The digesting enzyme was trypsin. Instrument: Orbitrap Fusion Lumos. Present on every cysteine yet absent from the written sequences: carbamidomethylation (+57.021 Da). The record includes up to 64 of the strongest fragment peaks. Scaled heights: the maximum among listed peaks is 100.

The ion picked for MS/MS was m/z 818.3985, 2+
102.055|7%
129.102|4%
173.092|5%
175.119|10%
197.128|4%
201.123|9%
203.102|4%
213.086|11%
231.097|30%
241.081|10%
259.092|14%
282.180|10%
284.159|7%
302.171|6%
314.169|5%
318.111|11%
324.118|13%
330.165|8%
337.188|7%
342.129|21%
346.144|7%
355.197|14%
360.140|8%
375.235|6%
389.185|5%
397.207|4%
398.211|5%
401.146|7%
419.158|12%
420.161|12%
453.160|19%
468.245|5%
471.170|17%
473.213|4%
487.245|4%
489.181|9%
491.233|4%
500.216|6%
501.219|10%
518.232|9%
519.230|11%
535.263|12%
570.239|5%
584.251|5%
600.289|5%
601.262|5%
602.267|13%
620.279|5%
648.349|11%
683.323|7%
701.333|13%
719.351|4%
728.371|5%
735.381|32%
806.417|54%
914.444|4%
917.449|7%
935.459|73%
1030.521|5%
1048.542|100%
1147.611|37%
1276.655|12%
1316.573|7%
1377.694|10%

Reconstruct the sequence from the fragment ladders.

The precursor at m/z 818.3985, charge 2+, has a neutral mass of 1634.782 Da.

y ladder, starting at 19.018 for water plus a proton, read from the C-terminus:
y1 175.119: +156.101 = R
y3 375.235: +200.116 = a gap that could be L/I + S, or T + V
y4 535.263: +160.028 = C(+57.02)
y5 648.349: +113.086 = L/I
y6 735.381: +87.032 = S
y7 806.417: +71.036 = A
y8 935.459: +129.042 = E
y9 1048.542: +113.083 = L/I
y10 1147.611: +99.069 = V
y11 1276.655: +129.044 = E
y12 1377.694: +101.039 = T
Remainder from the last y ion to MH+: 258.10 = possibly E + E

b fragments, read from the N-terminus, starting with one proton (1.007):
b2 259.092: +258.085 = possibly E + E
b3 360.140: +101.048 = T
b4 489.181: +129.041 = E
b6 701.333: +212.152 = a gap that could be L/I + V

Together the steps give <258.085>TEVLEASLC<200.116>R, with each open stretch written as its mass. L stands for leucine or isoleucine, which have the same mass.

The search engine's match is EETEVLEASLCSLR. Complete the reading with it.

258.085: EE, 258.085 by calculation
200.116: SL, 200.116 by calculation
Total: 1634.782 Da calculated, 1634.782 Da from the precursor.

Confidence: 0.99
Assigned peaks: 175.12 = y1+; 375.24 = y3+; 535.26 = y4+; 648.35 = y5+; 735.38 = y6+; 806.42 = y7+; 935.46 = y8+; 1048.54 = y9+; 1147.61 = y10+; 1276.66 = y11+; 1377.69 = y12+; 259.09 = b2+; 360.14 = b3+; 489.18 = b4+; 701.33 = b6+; 917.45 = y8-H2O+; 241.08 = b2-H2O+; 342.13 = b3-H2O+; 471.17 = b4-H2O+; 570.24 = b5-H2O+; 683.32 = b6-H2O+; 102.06 = a1+; 231.10 = a2+; 201.12 = internal SL; 314.17 = internal LEA; 330.17 = internal TEV